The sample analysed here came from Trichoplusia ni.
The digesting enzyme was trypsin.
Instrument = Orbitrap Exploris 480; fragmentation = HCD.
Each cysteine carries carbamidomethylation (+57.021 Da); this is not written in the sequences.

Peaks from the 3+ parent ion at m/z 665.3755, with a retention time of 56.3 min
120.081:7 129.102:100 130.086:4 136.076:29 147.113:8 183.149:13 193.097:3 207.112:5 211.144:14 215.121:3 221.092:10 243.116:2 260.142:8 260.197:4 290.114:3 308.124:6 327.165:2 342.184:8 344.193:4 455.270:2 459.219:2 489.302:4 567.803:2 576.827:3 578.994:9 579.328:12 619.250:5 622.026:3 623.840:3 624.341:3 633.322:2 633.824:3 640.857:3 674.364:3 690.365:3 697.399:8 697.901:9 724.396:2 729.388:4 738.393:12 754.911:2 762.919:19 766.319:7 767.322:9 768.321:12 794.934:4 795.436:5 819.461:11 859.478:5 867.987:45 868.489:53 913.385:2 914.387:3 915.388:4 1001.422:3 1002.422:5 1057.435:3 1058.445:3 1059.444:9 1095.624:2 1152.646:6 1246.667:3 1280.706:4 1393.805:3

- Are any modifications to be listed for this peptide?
  No, none.

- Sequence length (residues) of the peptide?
  It has 17 residues.

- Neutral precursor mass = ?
  Result 1993.105 Da; calc: (m/z − 1.00728) × 3.

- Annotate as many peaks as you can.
  y1 +K at 147.113, y2 +I at 260.197, y4 +TQ at 489.302, y9 at 1095.624, y10 +G at 1152.646, y10++ at 576.827, y11 +Q at 1280.706, y11++ at 640.857, y12++ +L at 697.399, y13++ +M at 762.919, y14++ +L at 819.461, y15++ +P at 867.987, y15+++ at 578.994, b2 +MK at 260.142, y1-H2O at 129.102, y1-NH3 at 130.086, y15-NH3++ at 859.478, b2-NH3 at 243.116, int(PLM) at 342.184, int(PLML) at 455.270, y15+++ isotope at 579.328, y12++ isotope at 697.901, y15++ isotope at 868.489

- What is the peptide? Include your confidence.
  MKPLMLQGHERAITQIK (firm)